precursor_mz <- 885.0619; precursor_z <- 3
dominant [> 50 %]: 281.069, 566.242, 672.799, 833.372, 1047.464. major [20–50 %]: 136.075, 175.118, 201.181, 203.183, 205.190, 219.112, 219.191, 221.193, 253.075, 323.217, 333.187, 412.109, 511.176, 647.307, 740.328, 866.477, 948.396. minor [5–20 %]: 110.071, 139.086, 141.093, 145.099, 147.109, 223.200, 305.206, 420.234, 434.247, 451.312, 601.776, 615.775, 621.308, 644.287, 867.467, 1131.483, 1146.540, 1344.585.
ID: [+304.2054]-C[+57.0215]HMVSN[-17.0265]DVGGYVVDGEAQDTGR
Match confidence: medium, 65%
Neutral mass: 2652.164 Da
Ions assigned:
| m/z | ion |
|---|---|
| 175.118 | y1 |
| 333.187 | y3 |
| 647.307 | y6 |
| 833.372 | y8 |
| 948.396 | y9 |
| 1047.464 | y10 |
| 1146.540 | y11 |
| 1131.483 | b7 |
| 566.242 | b7^2 |
| 615.775 | b8^2 |
| 644.287 | b9^2 |
| 1344.585 | b10 |
| 672.799 | b10^2 |
| 110.071 | imm. H |
| 136.075 | imm. Y |

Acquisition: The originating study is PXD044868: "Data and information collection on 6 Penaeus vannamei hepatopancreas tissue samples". Sample species: Penaeus vannamei. Sample conditions: material: hepatopancreas; treatment: white spot syndrome virus infection; time: 12 h post infection. The digestion used trypsin. Acquisition instrument: Q Exactive HF.